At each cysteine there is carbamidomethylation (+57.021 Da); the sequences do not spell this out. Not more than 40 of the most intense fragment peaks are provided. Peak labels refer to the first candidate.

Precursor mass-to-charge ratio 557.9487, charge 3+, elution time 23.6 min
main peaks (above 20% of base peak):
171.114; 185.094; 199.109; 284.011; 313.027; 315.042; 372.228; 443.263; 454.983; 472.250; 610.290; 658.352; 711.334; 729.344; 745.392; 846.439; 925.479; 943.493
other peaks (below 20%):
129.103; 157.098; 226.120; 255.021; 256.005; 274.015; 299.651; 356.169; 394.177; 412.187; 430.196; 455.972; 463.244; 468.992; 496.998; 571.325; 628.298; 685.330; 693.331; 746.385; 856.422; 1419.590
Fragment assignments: [(372.228, "y3 +PQK"), (443.263, "y4 +A"), (571.325, "y5 +Q"), (658.352, "y6 +S"), (745.392, "y7 +S"), (846.439, "y8 +T"), (943.493, "y9 +P"), (472.250, "y9++"), (185.094, "b2 +SP"), (430.196, "b5 +GST"), (628.298, "b7 +PT"), (729.344, "b8 +T"), (129.103, "y1-H2O"), (925.479, "y9-H2O"), (463.244, "y9-H2O++"), (412.187, "b5-H2O"), (610.290, "b7-H2O"), (711.334, "b8-H2O"), (157.098, "a2"), (171.114, "internal TP-CO"), (199.109, "internal TP"), (226.120, "internal PQ")]
Top hit: SPGSTPTTPTSSQAPQK (98%)
Precursor mass error: +7.8 ppm
Explained intensity: 69%
Bonds covered: 10 of 16
Protein: Nuclear pore complex protein Nup214 (NUP214, P35658)
Residues: 430-446
Protein's organism: Homo sapiens
Observed mass: 1670.824 Da

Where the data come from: Species of origin: Homo sapiens. Protein cleavage by trypsin. Fragmentation technique: HCD.